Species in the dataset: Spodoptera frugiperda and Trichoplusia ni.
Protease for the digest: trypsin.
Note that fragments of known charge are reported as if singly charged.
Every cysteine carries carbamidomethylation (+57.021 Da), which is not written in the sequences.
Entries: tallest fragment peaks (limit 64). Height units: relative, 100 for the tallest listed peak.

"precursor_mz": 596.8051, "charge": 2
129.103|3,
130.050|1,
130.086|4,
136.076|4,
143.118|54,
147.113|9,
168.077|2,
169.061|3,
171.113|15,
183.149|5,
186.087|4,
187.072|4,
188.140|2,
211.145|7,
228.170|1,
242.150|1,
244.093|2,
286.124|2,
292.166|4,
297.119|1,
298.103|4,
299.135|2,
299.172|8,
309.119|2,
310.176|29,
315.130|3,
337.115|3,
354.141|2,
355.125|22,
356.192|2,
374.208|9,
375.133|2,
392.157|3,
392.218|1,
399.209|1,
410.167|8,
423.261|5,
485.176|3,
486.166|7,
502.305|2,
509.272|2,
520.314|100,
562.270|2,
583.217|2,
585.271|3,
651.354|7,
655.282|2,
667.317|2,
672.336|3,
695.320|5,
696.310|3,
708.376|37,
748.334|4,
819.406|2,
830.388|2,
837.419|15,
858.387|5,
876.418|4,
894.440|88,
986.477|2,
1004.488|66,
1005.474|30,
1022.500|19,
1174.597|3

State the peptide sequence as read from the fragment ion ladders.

Neutral precursor mass: 1191.596 Da, from m/z 596.8051 at charge 2+.

y ions in order from the C-terminus, measured from water plus a proton (19.018):
y1 147.113: +128.095 = K
y2 310.176: +163.063 = Y
y3 423.261: +113.085 = L/I
y4 520.314: +97.053 = P
y5 651.354: +131.040 = M
y6 708.376: +57.022 = G
y7 837.419: +129.043 = E
y8 894.440: +57.021 = G
y9 1022.500: +128.060 = Q
The whole peptide (MH+) lies 170.10 above the last y ion, matching a gap that could be A + V, or G + L/I

With a proton (1.007) as the starting point, the b ladder from the N-terminus reads:
b2 171.113: +170.106 = a gap that could be A + V, or G + L/I
b3 299.172: +128.059 = Q
b4 356.192: +57.020 = G

Together the steps give <gap 170.106>QGEGMPLYK, with each open stretch written as its mass. L stands for leucine or isoleucine, which have the same mass.

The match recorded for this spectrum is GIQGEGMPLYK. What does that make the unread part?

170.106 = GI (calculated 170.106)
Calculated mass 1191.596 Da; observed 1191.596 Da.

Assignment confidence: confident
Peak assignments: 129.103 -> y1-H2O | 130.086 -> y1-NH3 | 136.076 -> imm Y | 143.118 -> a2 | 147.113 -> y1 | 169.061 -> internal GE-H2O | 171.113 -> b2 | 183.149 -> internal PL-CO | 186.087 -> internal QG | 187.072 -> internal GE | 211.145 -> internal PL | 242.150 -> internal IQ | 244.093 -> internal GEG | 286.124 -> internal GMP | 292.166 -> y2-H2O | 297.119 -> internal QGE-H2O | 299.172 -> b3 | 310.176 -> y2 | 315.130 -> internal QGE | 356.192 -> b4 | 374.208 -> internal PLY | 375.133 -> internal GEGM | 399.209 -> internal GMPL | 423.261 -> y3 | 502.305 -> y4-H2O | 520.314 -> y4 | 651.354 -> y5 | 655.282 -> b7-H2O | 708.376 -> y6 | 819.406 -> y7-H2O | 837.419 -> y7 | 894.440 -> y8 | 1004.488 -> y9-H2O | 1005.474 -> y9-NH3 | 1022.500 -> y9